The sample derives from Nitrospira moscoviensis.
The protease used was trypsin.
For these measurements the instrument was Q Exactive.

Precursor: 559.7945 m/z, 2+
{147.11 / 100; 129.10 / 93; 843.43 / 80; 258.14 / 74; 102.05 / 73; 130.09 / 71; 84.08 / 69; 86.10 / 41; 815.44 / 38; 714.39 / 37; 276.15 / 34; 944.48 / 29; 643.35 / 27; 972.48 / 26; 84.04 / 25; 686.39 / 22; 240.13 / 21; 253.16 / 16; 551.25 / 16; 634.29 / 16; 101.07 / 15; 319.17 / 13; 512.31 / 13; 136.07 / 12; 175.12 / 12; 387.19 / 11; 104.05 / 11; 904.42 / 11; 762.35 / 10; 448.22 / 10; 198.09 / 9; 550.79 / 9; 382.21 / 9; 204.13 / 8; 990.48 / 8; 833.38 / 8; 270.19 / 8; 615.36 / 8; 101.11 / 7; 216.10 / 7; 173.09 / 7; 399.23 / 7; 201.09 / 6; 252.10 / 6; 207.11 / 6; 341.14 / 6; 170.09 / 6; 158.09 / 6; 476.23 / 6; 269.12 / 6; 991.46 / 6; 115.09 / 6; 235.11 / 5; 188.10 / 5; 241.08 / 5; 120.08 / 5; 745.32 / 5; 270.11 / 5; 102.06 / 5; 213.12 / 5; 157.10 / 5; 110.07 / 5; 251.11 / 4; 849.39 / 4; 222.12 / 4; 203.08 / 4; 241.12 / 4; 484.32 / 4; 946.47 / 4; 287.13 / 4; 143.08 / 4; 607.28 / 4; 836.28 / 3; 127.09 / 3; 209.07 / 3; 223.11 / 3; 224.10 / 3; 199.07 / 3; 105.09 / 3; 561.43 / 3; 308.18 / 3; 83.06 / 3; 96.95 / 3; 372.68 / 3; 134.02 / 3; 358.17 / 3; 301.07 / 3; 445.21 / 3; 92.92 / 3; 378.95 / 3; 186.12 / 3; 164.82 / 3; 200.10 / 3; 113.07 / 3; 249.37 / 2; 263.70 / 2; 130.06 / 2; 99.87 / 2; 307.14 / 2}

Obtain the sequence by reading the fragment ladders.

The precursor sits at m/z 559.7945 with charge 2+, so the neutral mass is 1117.574 Da.

y ions read from the C-terminal end; the starting point is water plus a proton (19.018):
y1 147.11: +128.09 = K
y2 276.15: +129.04 = E
y4 476.23: +200.08 = a gap (could be A + E, or C + P, in either order)
y5 607.28: +131.05 = M
From the final y ion to the whole peptide (MH+): 511.30 = a gap, not read here

The b-ion series, read from the N-terminus, with a start of 1.007 (one proton):
b2 270.19: +269.18 = a gap (could be L/I + R, in either order)
b3 399.23: +129.04 = E
b4 512.31: +113.08 = L/I
b5 643.35: +131.04 = M
b6 714.39: +71.04 = A
b7 843.43: +129.04 = E
b8 972.48: +129.05 = E
From the last b ion up to MH+ less water: 128.09 = K

Together the steps give [gap 269.18]ELMAEEK, with each open stretch written as its mass. Each L may be isoleucine.

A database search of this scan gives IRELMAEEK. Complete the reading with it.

The gap of 269.18 is IR, calculated 269.185.
Total: 1117.580 Da calculated, 1117.574 Da from the precursor.

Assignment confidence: confident
Matched peaks: y1 = 147.11; y1-H2O = 129.10; b7 = 843.43; y2-H2O = 258.14; imm E = 102.05; y1-NH3 = 130.09; imm K-NH3 = 84.08; imm L/I = 86.10; a7 = 815.44; b6 = 714.39; y2 = 276.15; a8 = 944.48; b5 = 643.35; b8 = 972.48; imm E-H2O = 84.04; a6 = 686.39; b2-NH3 = 253.16; b4 = 512.31; y3-H2O = 387.19; imm M = 104.05; parent-H2O^2+ = 550.79; b3-NH3 = 382.21; b2 = 270.19; a5 = 615.36; imm K = 101.11; int. AE-CO = 173.09; b3 = 399.23; int. AE = 201.09; y4 = 476.23; int. MA = 203.08; y5 = 607.28; int. ELMA = 445.21